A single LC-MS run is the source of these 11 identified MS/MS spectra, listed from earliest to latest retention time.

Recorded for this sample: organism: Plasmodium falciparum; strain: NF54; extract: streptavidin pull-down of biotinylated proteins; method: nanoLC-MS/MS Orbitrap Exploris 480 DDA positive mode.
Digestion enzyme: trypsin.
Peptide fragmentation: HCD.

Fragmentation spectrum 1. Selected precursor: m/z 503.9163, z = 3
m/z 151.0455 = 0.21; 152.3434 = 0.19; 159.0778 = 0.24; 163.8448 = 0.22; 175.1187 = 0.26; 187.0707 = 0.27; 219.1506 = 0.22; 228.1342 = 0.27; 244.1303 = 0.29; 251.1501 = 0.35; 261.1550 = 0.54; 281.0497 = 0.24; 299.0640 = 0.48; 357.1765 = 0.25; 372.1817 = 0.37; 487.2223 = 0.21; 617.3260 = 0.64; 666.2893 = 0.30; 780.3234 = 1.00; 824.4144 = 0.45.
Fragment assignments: 780.3234 [b7+] | 617.3260 [y5+] | 261.1550 [y2+] | 372.1817 [y3-H2O+] | 251.1501 [int(LH)] | 666.2893 [b6+] | 244.1303 [y2-NH3+] | 187.0707 [b2+] | 228.1342 [int(NI)] | 357.1765 [int(NLE)] | 159.0778 [a2+]
Rank 1: GELHNDNINLENK, 0.90
Formula: C62H100N20O24
Intensity explained: 65%
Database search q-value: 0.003

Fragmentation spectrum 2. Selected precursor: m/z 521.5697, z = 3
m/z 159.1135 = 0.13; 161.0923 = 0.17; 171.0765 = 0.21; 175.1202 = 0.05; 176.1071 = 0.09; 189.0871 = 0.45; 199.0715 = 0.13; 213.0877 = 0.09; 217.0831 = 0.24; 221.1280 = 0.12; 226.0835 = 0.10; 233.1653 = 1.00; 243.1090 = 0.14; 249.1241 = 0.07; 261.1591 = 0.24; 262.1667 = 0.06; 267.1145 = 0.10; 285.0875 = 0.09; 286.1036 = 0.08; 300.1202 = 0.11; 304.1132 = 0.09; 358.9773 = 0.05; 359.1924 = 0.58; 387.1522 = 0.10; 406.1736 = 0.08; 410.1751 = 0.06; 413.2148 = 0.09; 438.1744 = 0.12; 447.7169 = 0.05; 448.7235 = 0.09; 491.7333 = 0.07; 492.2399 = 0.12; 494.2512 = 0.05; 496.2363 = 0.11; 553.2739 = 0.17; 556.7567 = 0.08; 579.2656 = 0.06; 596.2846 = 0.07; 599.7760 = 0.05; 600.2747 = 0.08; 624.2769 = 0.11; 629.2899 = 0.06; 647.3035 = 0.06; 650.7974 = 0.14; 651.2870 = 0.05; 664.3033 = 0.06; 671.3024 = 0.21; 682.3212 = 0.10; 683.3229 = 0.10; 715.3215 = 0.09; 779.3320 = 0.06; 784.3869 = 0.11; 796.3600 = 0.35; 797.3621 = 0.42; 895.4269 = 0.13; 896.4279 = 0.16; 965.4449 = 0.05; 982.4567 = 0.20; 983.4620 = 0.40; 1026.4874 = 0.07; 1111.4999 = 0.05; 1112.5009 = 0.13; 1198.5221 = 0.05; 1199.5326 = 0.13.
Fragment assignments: 671.3024 [y5+] | 243.1090 [b2+] | 895.4269 [y7-NH3+] | 784.3869 [y6+] | 226.0835 [b2-NH3+] | 413.2148 [y3+] | 406.1736 [b3+] | 1026.4874 [y8+] | 579.2656 [y9++] | 447.7169 [y7-H2O++]
Rank 1: NQYMNQIEEHEK, 0.90
Formula: C65H99N19O24S
Intensity explained: 11%
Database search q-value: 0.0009

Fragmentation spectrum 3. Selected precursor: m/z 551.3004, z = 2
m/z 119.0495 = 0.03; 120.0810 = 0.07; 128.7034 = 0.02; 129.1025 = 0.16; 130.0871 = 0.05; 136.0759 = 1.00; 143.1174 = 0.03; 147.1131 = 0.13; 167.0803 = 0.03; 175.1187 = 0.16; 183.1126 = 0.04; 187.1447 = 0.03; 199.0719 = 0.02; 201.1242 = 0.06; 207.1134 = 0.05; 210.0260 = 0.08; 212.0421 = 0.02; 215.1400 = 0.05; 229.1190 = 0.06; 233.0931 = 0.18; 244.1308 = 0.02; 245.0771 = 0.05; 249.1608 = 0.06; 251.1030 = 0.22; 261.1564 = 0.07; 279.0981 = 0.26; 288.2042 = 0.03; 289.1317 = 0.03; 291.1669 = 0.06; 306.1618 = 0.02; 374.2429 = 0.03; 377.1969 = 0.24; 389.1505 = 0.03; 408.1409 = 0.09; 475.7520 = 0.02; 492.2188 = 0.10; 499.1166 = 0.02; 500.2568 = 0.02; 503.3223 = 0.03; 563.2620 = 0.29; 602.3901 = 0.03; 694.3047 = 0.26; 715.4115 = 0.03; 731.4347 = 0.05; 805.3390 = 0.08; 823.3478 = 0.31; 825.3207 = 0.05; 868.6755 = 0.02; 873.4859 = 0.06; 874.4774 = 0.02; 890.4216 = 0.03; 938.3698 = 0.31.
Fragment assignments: 129.1025 [y1-H2O+] | 147.1131 [y1+] | 261.1564 [y2+] | 229.1190 [b2+] | 873.4859 [y8+] | 201.1242 [a2+] | 130.0871 [y1-NH3+] | 374.2429 [y3+] | 715.4115 [y6+] | 244.1308 [y2-NH3+]
Rank 1: LDGTNNLINK, 0.90
Formula: C46H80N14O17
Intensity explained: 13%
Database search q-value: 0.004
Likely also present: YDEMADAMR, 2+, precursor 551.22. Ions: 175.1187 [y1+] | 279.0981 [b2+] | 306.1618 [y2+] | 377.1969 [y3+] | 408.1409 [b3+] | 563.2620 [y5+] | 694.3047 [y6+] | 823.3478 [y7+] | 938.3698 [y8+]

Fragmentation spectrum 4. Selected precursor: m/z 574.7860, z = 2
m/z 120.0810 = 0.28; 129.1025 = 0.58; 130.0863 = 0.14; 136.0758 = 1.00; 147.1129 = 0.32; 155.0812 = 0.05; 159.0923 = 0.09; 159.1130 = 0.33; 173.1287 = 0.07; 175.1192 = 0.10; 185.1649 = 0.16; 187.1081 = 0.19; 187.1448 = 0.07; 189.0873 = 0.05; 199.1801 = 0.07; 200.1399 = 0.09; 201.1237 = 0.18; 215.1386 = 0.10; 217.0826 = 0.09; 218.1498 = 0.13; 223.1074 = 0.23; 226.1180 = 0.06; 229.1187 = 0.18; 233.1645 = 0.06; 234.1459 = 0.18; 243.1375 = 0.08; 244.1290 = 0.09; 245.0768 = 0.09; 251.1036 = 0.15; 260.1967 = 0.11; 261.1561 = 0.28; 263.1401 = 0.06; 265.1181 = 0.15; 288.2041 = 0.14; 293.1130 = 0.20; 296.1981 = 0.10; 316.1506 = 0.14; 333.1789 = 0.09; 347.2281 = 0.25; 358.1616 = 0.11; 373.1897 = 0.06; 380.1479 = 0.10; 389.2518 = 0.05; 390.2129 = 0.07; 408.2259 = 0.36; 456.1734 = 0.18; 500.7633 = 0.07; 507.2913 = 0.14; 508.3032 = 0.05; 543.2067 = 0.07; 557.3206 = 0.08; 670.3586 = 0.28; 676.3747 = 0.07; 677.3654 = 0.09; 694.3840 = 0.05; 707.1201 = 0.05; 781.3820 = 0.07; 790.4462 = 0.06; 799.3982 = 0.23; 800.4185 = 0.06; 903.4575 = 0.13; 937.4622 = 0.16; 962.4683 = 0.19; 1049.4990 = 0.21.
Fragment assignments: 136.0758 [imm. Y] | 129.1025 [y1-H2O+] | 408.2259 [y3+] | 159.1130 [a2+] | 147.1129 [y1+] | 670.3586 [y5+] | 120.0810 [imm. F] | 261.1561 [y2+] | 799.3982 [y6+] | 223.1074 [int(SY-CO)] | 1049.4990 [y8+] | 293.1130 [int(YE)] | 187.1081 [b2+] | 962.4683 [y7+] | 265.1181 [int(YE-CO)] | 251.1036 [int(SY)] | 507.2913 [y4+] | 130.0863 [y1-NH3+] | 380.1479 [int(SYE)] | 244.1290 [y2-NH3+] | 781.3820 [y6-H2O+] | 390.2129 [y3-H2O+] | 543.2067 [int(SYEY)] | 263.1401 [int(YV)]
Rank 1: VSYEYVFNK, 0.99
Formula: C55H77N11O16
Intensity explained: 59%
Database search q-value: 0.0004

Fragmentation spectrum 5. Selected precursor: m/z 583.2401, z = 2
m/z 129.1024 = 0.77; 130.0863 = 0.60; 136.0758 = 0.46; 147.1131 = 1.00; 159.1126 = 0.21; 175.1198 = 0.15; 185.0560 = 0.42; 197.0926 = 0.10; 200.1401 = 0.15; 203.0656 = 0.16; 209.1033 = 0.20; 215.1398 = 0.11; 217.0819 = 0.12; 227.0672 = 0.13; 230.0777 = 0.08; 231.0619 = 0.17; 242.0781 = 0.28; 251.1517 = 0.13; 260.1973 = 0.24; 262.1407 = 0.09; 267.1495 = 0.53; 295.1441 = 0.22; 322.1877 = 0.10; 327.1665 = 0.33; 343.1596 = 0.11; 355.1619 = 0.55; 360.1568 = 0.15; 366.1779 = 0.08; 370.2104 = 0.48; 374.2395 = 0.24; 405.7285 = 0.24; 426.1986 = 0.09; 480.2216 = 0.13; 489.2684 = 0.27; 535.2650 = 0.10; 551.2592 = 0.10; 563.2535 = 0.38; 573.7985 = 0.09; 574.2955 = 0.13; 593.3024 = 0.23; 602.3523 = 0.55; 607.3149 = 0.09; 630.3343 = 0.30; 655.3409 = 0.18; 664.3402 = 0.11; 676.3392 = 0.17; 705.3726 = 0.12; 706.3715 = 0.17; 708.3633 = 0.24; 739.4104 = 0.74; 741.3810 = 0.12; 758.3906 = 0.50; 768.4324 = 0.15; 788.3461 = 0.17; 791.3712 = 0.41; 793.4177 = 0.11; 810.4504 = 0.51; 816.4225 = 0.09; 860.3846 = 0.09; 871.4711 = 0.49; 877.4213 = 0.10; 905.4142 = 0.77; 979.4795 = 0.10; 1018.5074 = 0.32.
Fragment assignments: 147.1131 [y1+] | 129.1024 [y1-H2O+] | 130.0863 [y1-NH3+] | 136.0758 [imm. Y] | 231.0619 [b2+] | 788.3461 [y6+] | 203.0656 [a2+] | 262.1407 [y2+]
Rank 1: DDFSFYEDK, 0.98
Formula: C53H68N10O20
Intensity explained: 20%
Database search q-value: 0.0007

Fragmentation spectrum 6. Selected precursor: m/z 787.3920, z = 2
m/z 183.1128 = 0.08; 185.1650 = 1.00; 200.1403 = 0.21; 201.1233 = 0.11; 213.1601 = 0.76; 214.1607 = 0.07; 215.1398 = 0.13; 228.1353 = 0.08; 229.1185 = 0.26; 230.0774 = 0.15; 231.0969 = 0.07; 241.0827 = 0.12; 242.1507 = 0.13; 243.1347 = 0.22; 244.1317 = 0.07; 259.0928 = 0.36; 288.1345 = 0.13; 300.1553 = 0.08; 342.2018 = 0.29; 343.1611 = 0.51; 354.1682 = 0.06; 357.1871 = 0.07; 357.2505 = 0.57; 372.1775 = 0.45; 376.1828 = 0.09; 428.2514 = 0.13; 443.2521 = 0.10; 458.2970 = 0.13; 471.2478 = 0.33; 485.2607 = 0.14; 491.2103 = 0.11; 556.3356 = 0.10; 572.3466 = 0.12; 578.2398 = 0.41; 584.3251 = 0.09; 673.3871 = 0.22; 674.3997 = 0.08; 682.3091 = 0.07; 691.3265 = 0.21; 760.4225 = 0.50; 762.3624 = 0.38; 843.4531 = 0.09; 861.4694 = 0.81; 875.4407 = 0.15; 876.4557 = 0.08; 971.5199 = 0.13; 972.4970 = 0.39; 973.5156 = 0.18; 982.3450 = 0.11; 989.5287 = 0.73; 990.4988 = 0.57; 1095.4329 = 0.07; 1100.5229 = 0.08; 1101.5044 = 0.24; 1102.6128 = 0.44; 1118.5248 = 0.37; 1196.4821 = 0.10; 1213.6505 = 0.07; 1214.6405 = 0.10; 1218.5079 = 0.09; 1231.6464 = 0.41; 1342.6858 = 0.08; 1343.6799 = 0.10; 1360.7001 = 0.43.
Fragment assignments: 343.1611 [b3+] | 578.2398 [y5+] | 762.3624 [y7+] | 1118.5248 [y10+] | 229.1185 [b2+] | 1101.5044 [y10-NH3+] | 691.3265 [y6+] | 875.4407 [y8+] | 491.2103 [y4+] | 201.1233 [a2+] | 376.1828 [y3+] | 1100.5229 [y10-H2O+] | 300.1553 [int(DIA)] | 682.3091 [b6-NH3+] | 244.1317 [y2-H2O+]
Rank 1: IDNIQDIAISDNDK, 0.99
Formula: C65H108N18O27
Intensity explained: 21%
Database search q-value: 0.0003
Likely also present: VLEELQTSTNTPLK, 2+, precursor 786.93. Ions: 213.1601 [b2+] | 342.2018 [b3+] | 357.2505 [y3+] | 458.2970 [y4+] | 471.2478 [b4+] | 584.3251 [b5+] | 673.3871 [y6+] | 760.4225 [y7+] | 861.4694 [y8+] | 989.5287 [y9+] | 1102.6128 [y10+] | 1231.6464 [y11+] | 1360.7001 [y12+]

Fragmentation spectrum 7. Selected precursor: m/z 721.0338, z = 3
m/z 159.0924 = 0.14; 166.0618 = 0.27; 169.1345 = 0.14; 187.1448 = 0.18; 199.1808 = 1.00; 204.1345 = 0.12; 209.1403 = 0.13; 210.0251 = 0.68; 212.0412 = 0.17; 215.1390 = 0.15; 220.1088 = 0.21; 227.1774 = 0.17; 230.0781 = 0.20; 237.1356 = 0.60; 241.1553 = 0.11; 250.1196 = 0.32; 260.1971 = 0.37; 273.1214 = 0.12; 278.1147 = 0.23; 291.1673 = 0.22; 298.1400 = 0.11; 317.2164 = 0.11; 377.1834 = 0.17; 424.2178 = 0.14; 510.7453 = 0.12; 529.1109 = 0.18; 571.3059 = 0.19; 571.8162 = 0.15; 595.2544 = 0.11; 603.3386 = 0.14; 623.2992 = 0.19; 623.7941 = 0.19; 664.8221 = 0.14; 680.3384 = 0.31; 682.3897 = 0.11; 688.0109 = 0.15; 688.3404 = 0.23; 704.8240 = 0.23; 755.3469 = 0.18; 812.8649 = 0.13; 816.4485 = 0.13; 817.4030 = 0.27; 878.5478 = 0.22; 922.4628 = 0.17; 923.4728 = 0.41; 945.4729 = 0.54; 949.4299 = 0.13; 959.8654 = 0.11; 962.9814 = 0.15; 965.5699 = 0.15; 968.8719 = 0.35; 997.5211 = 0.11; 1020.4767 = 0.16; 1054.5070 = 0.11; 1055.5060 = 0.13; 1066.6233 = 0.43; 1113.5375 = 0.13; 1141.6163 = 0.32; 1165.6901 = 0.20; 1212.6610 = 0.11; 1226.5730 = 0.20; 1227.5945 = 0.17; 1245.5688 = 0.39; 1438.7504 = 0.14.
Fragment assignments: 237.1356 [b2+] | 260.1971 [y2+] | 1141.6163 [y10+] | 688.3404 [y18+++ M+1] | 571.3059 [y10++] | 1020.4767 [b9+] | 962.9814 [y17++] | 688.0109 [y18+++] | 603.3386 [y5+] | 664.8221 [b12-NH3++] | 1438.7504 [y13+] | 209.1403 [a2+] | 816.4485 [y7+] | 949.4299 [b8+] | 510.7453 [b9++] | 595.2544 [b5+] | 298.1400 [int(PEA)] | 1212.6610 [y11+]
Rank 1: VHNDEKPEAPVENVVEDLK, 0.99
Formula: C93H149N25O34
Intensity explained: 24%
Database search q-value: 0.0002

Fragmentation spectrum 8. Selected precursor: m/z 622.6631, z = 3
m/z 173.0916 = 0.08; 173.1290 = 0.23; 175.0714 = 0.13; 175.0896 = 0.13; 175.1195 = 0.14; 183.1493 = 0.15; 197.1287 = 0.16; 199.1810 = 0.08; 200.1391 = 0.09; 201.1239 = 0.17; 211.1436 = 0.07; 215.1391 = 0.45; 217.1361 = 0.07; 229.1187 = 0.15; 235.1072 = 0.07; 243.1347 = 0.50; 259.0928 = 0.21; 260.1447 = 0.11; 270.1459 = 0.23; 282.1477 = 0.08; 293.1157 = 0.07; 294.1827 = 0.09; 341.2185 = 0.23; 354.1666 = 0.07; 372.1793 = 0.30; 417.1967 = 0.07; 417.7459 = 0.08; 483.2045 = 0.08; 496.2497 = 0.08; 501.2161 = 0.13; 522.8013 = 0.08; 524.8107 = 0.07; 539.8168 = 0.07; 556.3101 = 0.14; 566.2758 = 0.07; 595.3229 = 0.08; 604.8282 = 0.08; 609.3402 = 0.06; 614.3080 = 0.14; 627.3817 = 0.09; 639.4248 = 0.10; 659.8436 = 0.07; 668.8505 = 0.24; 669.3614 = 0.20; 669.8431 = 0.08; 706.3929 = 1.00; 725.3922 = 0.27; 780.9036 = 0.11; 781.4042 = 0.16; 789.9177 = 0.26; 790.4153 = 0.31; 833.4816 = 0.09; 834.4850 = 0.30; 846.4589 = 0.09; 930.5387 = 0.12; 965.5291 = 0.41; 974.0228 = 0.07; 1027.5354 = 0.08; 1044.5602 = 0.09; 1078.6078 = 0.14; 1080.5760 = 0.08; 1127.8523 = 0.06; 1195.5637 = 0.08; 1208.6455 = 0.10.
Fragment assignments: 706.3929 [y6+] | 243.1347 [int(IE)] | 215.1391 [int(IE-CO)] | 965.5291 [y8+] | 790.4153 [y13++ M+1] | 372.1793 [int(EIE)] | 834.4850 [y7+] | 725.3922 [y12++] | 789.9177 [y13++] | 668.8505 [y11++] | 270.1459 [b3-H2O+] | 173.1290 [int(SI-CO)] | 259.0928 [int(EE)] | 201.1239 [int(SI)] | 781.4042 [y13-NH3++] | 183.1493 [int(PI-CO)] | 175.1195 [y1+] | 1078.6078 [y9+] | 175.0714 [b2+] | 260.1447 [int(MK)] | 780.9036 [y13-H2O++] | 846.4589 [y14++] | 595.3229 [y10-H2O++] | 496.2497 [y4+] | 417.7459 [y7++] | 659.8436 [y11-H2O++] | 211.1436 [int(PI)] | 354.1666 [int(EIE-H2O)] | 235.1072 [int(YA)] | 417.1967 [b4+] | 539.8168 [y9++] | 609.3402 [y5+]
Rank 1: SSIEIEEIMKPIYASR, 0.99
Formula: C82H136N20O27S
Intensity explained: 67%
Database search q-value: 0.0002

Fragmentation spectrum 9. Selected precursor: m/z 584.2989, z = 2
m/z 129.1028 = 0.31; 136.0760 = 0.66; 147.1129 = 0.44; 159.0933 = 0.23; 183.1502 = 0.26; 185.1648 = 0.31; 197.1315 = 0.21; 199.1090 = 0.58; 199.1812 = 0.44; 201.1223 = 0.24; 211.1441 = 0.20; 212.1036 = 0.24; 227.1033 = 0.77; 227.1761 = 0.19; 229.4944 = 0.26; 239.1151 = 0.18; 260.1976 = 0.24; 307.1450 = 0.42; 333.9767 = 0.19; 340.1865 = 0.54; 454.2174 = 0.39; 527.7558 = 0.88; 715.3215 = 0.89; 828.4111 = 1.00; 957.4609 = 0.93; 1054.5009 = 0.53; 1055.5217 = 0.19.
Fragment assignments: 828.4111 [y6+] | 957.4609 [y7+] | 715.3215 [y5+] | 527.7558 [y8++] | 227.1033 [int(PE)] | 199.1090 [int(PE-CO)] | 340.1865 [b3+] | 1054.5009 [y8+] | 147.1129 [y1+] | 307.1450 [y2+] | 454.2174 [y3+] | 129.1028 [y1-H2O+] | 183.1502 [a2+] | 211.1441 [b2+]
Rank 1: LPELFNFC[Carbamidomethyl]K, 0.99
Formula: C55H82N12O14S
Intensity explained: 69%
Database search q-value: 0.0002

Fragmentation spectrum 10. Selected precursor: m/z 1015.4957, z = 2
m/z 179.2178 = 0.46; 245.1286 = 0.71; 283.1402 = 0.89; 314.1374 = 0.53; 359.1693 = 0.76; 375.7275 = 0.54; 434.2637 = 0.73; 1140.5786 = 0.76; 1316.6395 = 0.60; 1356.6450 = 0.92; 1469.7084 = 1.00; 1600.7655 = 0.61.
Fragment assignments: 1469.7084 [y14+] | 1356.6450 [y13+] | 283.1402 [int(PNA)] | 1140.5786 [y11+] | 359.1693 [b3+] | 434.2637 [y4+] | 245.1286 [b2+] | 1600.7655 [y15+]
Rank 1: FPNAMLTDSGGFQMVSLSK, 0.90
Formula: C89H140N22O28S2
Intensity explained: 75%
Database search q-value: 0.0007

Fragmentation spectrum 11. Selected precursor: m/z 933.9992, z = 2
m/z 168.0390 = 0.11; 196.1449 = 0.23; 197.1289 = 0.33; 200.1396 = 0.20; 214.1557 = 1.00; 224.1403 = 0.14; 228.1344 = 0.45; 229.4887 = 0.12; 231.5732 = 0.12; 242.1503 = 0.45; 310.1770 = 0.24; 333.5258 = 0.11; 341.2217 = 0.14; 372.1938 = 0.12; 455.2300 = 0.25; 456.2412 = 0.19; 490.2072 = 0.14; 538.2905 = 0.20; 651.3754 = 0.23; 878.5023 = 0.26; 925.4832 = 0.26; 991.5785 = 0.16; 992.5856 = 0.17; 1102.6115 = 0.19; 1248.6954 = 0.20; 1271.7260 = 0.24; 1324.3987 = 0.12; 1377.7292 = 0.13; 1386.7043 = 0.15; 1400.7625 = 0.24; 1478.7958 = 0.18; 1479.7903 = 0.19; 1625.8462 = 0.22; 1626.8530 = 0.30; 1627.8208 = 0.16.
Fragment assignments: 214.1557 [a2+] | 228.1344 [int(LN)] | 242.1503 [b2+] | 1626.8530 [y13+ M+1] | 878.5023 [y7+] | 925.4832 [parent-NH3++] | 310.1770 [y2+] | 651.3754 [y5+] | 1625.8462 [y13+] | 200.1396 [int(LN-CO)] | 538.2905 [y4+] | 1248.6954 [y10+] | 1102.6115 [y9-NH3+] | 1479.7903 [y12+ M+1] | 1478.7958 [y12+] | 992.5856 [y8+ M+1] | 991.5785 [y8+] | 341.2217 [int(LNI)] | 224.1403 [b2-H2O+] | 1377.7292 [y11+] | 372.1938 [b3-NH3+]
Rank 1: QIFTEEQLNILDLYK, 0.99
Formula: C86H135N19O27
Intensity explained: 68%
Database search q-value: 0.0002